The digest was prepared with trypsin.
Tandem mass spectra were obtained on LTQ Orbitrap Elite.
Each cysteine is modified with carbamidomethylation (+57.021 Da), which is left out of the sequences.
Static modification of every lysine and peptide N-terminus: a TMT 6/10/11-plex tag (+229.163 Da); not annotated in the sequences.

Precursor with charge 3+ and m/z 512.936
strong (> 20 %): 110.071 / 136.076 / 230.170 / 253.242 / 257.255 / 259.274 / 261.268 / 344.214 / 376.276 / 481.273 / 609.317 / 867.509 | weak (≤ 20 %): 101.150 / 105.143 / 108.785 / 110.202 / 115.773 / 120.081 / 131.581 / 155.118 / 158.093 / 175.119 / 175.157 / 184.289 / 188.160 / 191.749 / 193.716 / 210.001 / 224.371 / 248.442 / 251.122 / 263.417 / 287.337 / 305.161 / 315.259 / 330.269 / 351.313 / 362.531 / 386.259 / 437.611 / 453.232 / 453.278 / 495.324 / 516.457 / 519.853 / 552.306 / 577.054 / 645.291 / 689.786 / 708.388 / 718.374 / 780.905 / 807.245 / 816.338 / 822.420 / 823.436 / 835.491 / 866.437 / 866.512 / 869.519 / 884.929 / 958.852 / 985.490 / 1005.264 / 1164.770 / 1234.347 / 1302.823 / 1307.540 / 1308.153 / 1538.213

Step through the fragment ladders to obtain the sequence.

The precursor appears at m/z 512.936 with charge 3+; its neutral mass is 1535.786 Da.

The y series is read from the C-terminus and starts from water plus a proton (19.018):
y1 175.119: +156.101 = R
y3 453.232: +278.113 = a gap that could be F + M
y? 609.317: +156.085 = a gap that could be R, or G + V
y? 708.388: +99.071 = V
y? 822.420: +114.032 = N
The last y ion falls 714.37 short of MH+, which corresponds to an open gap

b fragments, read from the N-terminus, starting with one proton (1.007):
b1 344.214: +343.207 = N with the terminal +229.16
b2 481.273: +137.059 = H
b3 552.306: +71.033 = A
b? 985.490: +433.184 = an open gap

From b 552.306, y 822.420 and the neutral mass: 163.07 = Y
From b 985.490, y 609.317 and the neutral mass: 57.01 = G
From b 985.490, y 453.232 and the neutral mass: 99.08 = V

Reading, N- to C-terminus: NHAYNVGV<278.113>R (unresolved stretches are given as masses).

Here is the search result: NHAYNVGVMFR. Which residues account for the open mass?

MF accounts for the 278.113 gap (calc. 278.109).
Peptide mass: 1535.787 Da (calculated).

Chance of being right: 99%
Explained peaks: 230.170 = intact tag, 609.317 = y5, 110.071 = imm H, 481.273 = b2, 344.214 = b1, 136.076 = imm Y, 175.119 = y1, 552.306 = b3, 822.420 = y7, 120.081 = imm F, 985.490 = b7, 453.278 = a2, 305.161 = y5++, 708.388 = y6, 453.232 = y3, 158.093 = y1-NH3